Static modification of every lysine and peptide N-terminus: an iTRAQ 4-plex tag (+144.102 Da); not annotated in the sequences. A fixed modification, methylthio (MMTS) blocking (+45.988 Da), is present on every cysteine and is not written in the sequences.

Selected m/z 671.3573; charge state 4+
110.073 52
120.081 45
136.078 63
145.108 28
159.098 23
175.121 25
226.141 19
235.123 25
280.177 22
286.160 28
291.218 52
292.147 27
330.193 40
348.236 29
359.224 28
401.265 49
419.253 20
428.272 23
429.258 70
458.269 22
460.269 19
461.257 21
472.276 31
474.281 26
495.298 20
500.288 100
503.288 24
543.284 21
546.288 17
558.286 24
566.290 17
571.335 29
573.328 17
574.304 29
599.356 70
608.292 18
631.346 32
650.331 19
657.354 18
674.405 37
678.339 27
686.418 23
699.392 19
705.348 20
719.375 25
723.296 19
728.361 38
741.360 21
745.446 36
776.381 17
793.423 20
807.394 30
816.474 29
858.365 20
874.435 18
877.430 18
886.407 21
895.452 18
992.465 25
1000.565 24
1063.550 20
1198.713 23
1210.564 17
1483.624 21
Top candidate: AGGVAVYDDFAHHPTAIAATITALR [0.90]
PTMs: only the fixed ones
Molecular formula: C118[13C]3H188N33[15N]O35
Calculated mass: 2681.4047 Da
Share of listed intensity explained: 39%
Bond coverage: 12 of 24
Species: Acidithiobacillus ferrooxidans
Assignments: 110.073 (imm. H), 120.081 (imm. F), 136.078 (imm. Y), 145.108 (cleaved tag), 175.121 (y1), 330.193 (b3), 429.258 (b4), 500.288 (b5), 599.356 (b6), 674.405 (y6), 728.361 (y20(3+)), 745.446 (y7), 816.474 (y8), 877.430 (b16(2+)), 992.465 (b9), 1198.713 (y12), 1210.564 (b11)

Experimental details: Organism of origin: Acidithiobacillus ferrooxidans ATCC 53993. The sample: strain: ATCC 53993; material: cells; itraq mix: control (114), adapted to 100 mM CdSO4 (115), 60 min shock in 75 mM CdSO4 (116). The sample was digested using trypsin. Instrument for these spectra: TripleTOF 5600.